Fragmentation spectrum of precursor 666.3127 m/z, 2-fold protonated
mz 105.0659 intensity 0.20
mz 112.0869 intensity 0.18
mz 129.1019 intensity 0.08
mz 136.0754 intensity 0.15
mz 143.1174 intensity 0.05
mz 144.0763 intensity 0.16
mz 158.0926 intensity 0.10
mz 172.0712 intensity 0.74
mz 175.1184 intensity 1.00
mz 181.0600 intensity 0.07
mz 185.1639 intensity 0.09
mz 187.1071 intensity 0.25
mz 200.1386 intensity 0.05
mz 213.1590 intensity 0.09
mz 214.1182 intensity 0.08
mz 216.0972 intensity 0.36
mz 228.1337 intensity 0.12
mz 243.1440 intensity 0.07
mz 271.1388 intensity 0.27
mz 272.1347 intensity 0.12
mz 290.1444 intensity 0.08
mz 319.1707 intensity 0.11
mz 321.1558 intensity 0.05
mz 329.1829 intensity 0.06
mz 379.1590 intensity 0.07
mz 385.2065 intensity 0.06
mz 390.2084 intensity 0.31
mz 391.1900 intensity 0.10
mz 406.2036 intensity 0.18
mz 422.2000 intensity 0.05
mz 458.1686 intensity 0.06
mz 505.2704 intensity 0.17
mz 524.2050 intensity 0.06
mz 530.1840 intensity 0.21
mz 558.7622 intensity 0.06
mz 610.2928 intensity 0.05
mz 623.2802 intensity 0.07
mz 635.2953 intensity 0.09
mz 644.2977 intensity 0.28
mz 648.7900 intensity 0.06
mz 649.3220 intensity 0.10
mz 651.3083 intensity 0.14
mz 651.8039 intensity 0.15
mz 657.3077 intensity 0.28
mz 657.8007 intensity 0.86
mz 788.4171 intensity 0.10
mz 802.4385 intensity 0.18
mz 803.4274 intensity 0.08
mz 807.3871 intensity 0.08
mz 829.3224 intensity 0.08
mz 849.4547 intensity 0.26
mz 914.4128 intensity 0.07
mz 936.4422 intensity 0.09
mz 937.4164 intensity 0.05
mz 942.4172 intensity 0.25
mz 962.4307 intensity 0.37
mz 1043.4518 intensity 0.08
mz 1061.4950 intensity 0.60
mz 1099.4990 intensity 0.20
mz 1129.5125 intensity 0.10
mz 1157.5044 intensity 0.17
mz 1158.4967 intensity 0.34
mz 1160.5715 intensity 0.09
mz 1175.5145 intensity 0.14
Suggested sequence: SQYEALVETNR, carrying a sodium ion in place of a proton (+21.982 Da) at an undetermined site
Chance of being right: 0.90
Identified fragments: 175.1184 y_1, 390.2084 y_3, 802.4385 y_7, 558.7622 y_9^2, 216.0972 b_2, 379.1590 b_3, 530.1840 b_4, 942.4172 b_8, 1157.5044 b_10, 158.0926 y_1-NH3, 272.1347 y_2-NH3, 936.4422 y_8-NH3, 1099.4990 y_9-NH3, 1129.5125 a_10, 657.3077 precursor-H2O^2, 657.8007 precursor-NH3^2, 112.0869 Imm-R-NH3, 136.0754 Imm-Y

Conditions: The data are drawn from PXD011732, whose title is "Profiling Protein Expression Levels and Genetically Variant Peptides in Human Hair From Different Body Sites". The sample originates from Homo sapiens. The protease used was trypsin. Mass spectrometer: Q Exactive. Fragmentation method: HCD.